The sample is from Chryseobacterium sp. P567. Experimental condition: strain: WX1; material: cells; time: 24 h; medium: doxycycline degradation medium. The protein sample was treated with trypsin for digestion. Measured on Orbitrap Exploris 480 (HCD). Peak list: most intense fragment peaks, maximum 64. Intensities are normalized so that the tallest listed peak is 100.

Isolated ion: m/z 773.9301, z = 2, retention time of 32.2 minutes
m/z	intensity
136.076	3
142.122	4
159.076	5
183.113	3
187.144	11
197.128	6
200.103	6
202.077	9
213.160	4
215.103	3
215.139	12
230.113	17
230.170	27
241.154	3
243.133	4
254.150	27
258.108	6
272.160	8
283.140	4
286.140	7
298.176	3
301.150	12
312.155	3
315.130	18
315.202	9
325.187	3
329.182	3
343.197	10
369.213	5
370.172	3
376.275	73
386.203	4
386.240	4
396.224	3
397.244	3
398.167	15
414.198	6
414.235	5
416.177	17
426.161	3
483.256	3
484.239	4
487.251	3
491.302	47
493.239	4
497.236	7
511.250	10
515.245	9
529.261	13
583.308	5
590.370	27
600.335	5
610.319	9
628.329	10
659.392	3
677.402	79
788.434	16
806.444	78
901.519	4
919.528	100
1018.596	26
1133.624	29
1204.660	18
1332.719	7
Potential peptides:
1. LTGAADVLESVDK[TMT6plex]	99%
Mods: a TMT 6/10/11-plex tag on K13
Precursor error: +0.2 ppm
Matched intensity: 86%
Bond coverage: 11 of 12
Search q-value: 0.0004
Fragment annotation:
159.076  internal TG
187.144  a2
197.128  b2-18
200.103  internal GAA
213.160  internal VL
215.103  internal DV
215.139  b2
230.113  internal TGA
230.170  tag ion
243.133  internal LE
254.150  b3-18
258.108  internal AAD
272.160  b3
286.140  internal ADV
301.150  internal TGAA
315.130  internal GAAD
315.202  a4
325.187  b4-18
343.197  b4
376.275  y1
386.240  a5
396.224  b5-18
414.235  b5
491.302  y2
511.250  b6-18
529.261  b6
590.370  y3
600.335  a7
610.319  b7-18
628.329  b7
659.392  y4-18
677.402  y4
788.434  y5-18
806.444  y5
901.519  y6-18
919.528  y6
1018.596  y7
1133.624  y8
1204.660  y9
1332.719  y11